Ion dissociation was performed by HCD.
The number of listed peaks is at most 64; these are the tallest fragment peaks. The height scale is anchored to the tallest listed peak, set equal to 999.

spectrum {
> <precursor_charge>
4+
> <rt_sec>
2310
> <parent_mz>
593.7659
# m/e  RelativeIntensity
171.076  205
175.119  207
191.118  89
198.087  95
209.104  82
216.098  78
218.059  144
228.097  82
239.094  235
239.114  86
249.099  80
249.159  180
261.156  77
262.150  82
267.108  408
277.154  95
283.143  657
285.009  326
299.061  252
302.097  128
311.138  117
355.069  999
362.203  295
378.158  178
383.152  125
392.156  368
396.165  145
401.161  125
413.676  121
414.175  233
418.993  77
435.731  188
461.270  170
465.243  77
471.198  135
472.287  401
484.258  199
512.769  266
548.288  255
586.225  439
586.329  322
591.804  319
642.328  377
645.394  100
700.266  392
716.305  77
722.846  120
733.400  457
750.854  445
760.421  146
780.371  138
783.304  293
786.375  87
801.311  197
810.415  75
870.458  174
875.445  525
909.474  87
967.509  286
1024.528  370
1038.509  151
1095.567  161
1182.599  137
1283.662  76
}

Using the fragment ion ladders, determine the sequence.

Precursor at m/z 593.7659 and 4+, hence neutral mass 2371.034 Da.

The y ladder begins at 19.018 (water plus a proton) and is read from the C-terminus:
y1 175.119: +156.101 = R
y2 262.150: +87.031 = S
y4 472.287: +210.137 = perhaps L/I + P (order unknown)
y5 586.329: +114.042 = N
y6 733.400: +147.071 = F
y7 870.458: +137.058 = H
y8 967.509: +97.051 = P
y9 1024.528: +57.019 = G
y10 1095.567: +71.039 = A
y11 1182.599: +87.032 = S
Remaining mass between the last y ion and MH+: 1189.44 = an unassigned stretch

b ions: N-terminus first, starting mass one proton (1.007):
b2 267.108: +266.101 = perhaps E + H (order unknown)
b3 414.175: +147.067 = F
b4 471.198: +57.023 = G
b5 586.225: +115.027 = D
b6 700.266: +114.041 = N
b7 801.311: +101.045 = T

b 801.311 plus y 1182.599 differs from the neutral mass plus two protons by 389.14 = an unassigned stretch

Together the steps give [gap 266.101]FGDNT[gap 389.14]SAGPHFN[gap 210.137]SR, with each open stretch written as its mass.

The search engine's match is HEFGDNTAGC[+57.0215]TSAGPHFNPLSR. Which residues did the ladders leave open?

266.101 = HE (calculated 266.102)
389.14 = AGC[+57.0215]T (calculated 389.137)
210.137 = PL (calculated 210.137)
Its calculated mass is 2371.040 Da, and the precursor gives 2371.034.

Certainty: 0.99
Fragment assignments:
y1	175.119
y2	262.150
y4	472.287
y5	586.329
y6	733.400
y7	870.458
y7^2+	435.731
y8	967.509
y8^2+	484.258
y9	1024.528
y9^2+	512.769
y10	1095.567
y10^2+	548.288
y11	1182.599
y11^2+	591.804
y12^2+	642.328
y14^2+	750.854
y15^2+	786.375
b2	267.108
b3	414.175
b4	471.198
b5	586.225
b6	700.266
b7	801.311
b7^2+	401.161
b2-H2O	249.099
b3-H2O	396.165
b7-H2O	783.304
b7-H2O^2+	392.156
a2	239.114
int(NT-H2O)	198.087
int(NT)	216.098
int(GC[+57.0215])	218.059